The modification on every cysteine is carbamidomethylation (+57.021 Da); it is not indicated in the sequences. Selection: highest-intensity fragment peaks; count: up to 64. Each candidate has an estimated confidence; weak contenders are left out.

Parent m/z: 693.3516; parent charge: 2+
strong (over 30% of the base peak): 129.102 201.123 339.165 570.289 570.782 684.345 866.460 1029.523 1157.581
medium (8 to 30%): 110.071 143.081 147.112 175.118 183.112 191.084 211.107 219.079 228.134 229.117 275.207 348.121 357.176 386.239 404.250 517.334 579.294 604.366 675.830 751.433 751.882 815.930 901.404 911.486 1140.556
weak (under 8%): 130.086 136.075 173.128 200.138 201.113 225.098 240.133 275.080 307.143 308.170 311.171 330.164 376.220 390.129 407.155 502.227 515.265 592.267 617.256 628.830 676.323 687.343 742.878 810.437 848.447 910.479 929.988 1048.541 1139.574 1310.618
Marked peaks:
* 129.102 = y1-18
* 130.086 = y1-17
* 136.075 = imm. Y
* 147.112 = y1
* 200.138 = internal-VQ-28
* 201.123 = a2
* 211.107 = b2-18
* 228.134 = internal-VQ
* 229.117 = b2
* 275.207 = y2
* 330.164 = internal-SLE
* 339.165 = b3-18
* 357.176 = b3
* 376.220 = y6^2
* 386.239 = y3-18
* 404.250 = y3
* 407.155 = internal-QYD
* 502.227 = b4-18
* 515.265 = y8^2
* 517.334 = y4
* 570.289 = y9-18^2
* 570.782 = y9-17^2
* 579.294 = y9^2
* 604.366 = y5
* 617.256 = b5-18
* 628.830 = y10^2
* 684.345 = precursor-18^2
* 751.433 = y6
* 848.447 = y7-18
* 866.460 = y7
* 1029.523 = y8
* 1139.574 = y9-18
* 1140.556 = y9-17
* 1157.581 = y9
Putative peptide: EVQYDFSLEKK
Match probability: 0.99
Molecular formula: C63H96N14O21
Theoretical neutral mass: 1384.6874 Da
Error: +0.9 ppm
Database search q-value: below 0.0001
Species: Homo sapiens
Neutral mass: 1384.689 Da
Stretches of unproven order: none

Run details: Sampled organism(s): Homo sapiens. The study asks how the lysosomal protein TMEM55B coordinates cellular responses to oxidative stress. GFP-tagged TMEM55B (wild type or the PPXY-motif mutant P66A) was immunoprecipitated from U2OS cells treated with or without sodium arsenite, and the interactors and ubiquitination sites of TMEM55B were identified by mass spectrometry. Sample details: strain: U2OS; material: cells; genotype: overexpression of TMEM55B-GFP; extract: GFP immunoprecipitation, gel bands. Digestion of the proteins employed trypsin. Instrument: Orbitrap Fusion Lumos; fragmentation: HCD.